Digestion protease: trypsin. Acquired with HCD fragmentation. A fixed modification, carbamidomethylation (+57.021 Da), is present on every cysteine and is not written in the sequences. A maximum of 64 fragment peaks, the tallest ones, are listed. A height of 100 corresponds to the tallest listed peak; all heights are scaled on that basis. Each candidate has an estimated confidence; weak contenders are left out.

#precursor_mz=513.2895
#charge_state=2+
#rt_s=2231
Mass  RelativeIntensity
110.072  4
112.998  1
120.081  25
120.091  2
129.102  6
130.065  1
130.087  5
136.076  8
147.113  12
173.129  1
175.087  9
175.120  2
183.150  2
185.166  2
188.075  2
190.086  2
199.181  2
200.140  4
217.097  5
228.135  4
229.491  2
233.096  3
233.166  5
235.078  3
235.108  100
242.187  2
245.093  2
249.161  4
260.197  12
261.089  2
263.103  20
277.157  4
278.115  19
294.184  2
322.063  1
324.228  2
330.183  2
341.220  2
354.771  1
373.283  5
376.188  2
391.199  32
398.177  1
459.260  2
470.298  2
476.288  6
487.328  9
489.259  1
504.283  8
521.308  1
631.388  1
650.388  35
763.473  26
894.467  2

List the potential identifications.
{"DFIYNILK": "almost certain, 99%"}

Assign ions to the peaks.
147.113 -> y1, 260.197 -> y2, 373.283 -> y3, 487.328 -> y4, 650.388 -> y5, 763.473 -> y6, 263.103 -> b2, 376.188 -> b3, 129.102 -> y1-H2O, 130.087 -> y1-NH3, 242.187 -> y2-H2O, 470.298 -> y4-NH3, 245.093 -> b2-H2O, 235.108 -> a2, 504.283 -> prec-H2O 2+, 200.140 -> internal NI-CO, 228.135 -> internal NI, 249.161 -> internal IY-CO, 277.157 -> internal IY, 278.115 -> internal YN, 341.220 -> internal NIL, 391.199 -> internal IYN, 120.081 -> F immonium, 136.076 -> Y immonium